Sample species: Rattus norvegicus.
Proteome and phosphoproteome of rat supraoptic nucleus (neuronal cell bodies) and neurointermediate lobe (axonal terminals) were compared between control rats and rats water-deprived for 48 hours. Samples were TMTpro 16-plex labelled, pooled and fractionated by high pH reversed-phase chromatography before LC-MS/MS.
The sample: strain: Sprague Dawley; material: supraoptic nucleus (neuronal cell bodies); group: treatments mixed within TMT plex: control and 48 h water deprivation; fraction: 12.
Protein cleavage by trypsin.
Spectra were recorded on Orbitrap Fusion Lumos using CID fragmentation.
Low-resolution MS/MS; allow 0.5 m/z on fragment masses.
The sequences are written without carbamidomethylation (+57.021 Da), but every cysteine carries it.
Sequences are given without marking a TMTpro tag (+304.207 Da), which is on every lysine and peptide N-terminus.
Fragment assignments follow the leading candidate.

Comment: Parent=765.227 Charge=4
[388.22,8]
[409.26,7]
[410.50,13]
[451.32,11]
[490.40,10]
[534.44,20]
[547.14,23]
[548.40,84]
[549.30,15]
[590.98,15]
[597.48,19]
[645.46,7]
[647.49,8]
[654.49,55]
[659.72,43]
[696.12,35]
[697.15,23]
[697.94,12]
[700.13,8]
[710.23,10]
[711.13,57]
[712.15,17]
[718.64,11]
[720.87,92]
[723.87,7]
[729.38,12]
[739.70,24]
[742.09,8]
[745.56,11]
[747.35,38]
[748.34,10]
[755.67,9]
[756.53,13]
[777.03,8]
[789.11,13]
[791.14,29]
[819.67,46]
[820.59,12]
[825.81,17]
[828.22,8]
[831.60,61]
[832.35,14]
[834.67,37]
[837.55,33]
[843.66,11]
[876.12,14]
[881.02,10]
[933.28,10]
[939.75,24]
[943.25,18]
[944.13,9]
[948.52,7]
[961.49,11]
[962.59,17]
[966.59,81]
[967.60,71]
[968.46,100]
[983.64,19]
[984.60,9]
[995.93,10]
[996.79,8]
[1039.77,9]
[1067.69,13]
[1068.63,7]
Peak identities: y1 +K 451.32; y2 +P 548.40; y4 +SK 1067.69; y4^2 534.44; y5^2 +I 590.98; y6^2 +I 647.49; y7^2 +P 696.12; y8^2 +S 739.70; y9^2 +C 819.67; y10^2 +I 876.12; y11^2 +N 933.28; y12^2 +T 983.64; y15^3 +KEL 881.02; b3^2 +IKE 490.40; b5^2 +LT 597.48; b6^2 +N 654.49; b7^2 +I 711.13; b8^2 +C 791.14; b9^2 +S 834.67; b11^2 +PI 939.75; b13^2 +IS 1039.77; b14^3 +K 837.55; b3-17 or y3-18 962.59; y2 isotope 549.30; y4 isotope 1068.63
Ranking: {"IKELTNICSPIISKPK": 0.99}
Modifications: only the fixed ones
Formula: C114[13C]28H245N25[15N]8O36S
Theoretical neutral mass: 3056.8778 Da
Explained intensity: 42%
Taxon: Rattus norvegicus
Precursor neutral mass: 3056.879 Da